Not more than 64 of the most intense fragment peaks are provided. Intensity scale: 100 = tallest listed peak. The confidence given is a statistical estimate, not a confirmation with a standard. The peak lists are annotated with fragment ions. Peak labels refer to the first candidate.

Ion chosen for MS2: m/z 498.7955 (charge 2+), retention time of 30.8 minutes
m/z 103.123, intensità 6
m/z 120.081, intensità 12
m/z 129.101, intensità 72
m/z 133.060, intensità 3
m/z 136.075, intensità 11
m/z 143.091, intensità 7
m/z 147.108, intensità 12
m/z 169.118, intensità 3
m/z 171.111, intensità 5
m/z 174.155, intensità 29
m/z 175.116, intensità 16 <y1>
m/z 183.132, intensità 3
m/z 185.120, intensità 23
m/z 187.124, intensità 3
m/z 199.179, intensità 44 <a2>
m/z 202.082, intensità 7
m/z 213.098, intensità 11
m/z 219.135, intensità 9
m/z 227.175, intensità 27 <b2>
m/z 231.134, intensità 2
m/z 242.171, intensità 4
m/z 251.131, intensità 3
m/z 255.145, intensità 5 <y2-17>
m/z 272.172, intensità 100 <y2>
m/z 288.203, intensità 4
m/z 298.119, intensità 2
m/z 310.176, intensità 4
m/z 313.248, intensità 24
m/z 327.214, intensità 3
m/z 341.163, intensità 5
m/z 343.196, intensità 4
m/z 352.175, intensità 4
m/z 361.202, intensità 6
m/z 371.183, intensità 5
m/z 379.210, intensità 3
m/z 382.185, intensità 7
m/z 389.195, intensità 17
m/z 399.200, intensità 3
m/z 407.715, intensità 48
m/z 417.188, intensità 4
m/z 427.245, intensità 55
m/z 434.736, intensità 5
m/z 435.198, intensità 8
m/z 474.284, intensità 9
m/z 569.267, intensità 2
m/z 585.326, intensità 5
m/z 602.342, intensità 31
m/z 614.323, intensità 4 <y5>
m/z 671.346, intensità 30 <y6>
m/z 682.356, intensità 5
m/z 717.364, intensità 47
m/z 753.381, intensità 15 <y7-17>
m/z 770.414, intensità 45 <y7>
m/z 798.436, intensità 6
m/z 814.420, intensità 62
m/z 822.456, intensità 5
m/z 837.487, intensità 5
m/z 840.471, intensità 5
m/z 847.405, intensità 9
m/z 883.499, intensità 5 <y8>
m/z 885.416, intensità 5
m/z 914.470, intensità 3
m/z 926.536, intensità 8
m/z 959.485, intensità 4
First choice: LLVGNLDPR (confidence 0.99)
Explained intensity: 31%

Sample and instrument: The protease used was trypsin.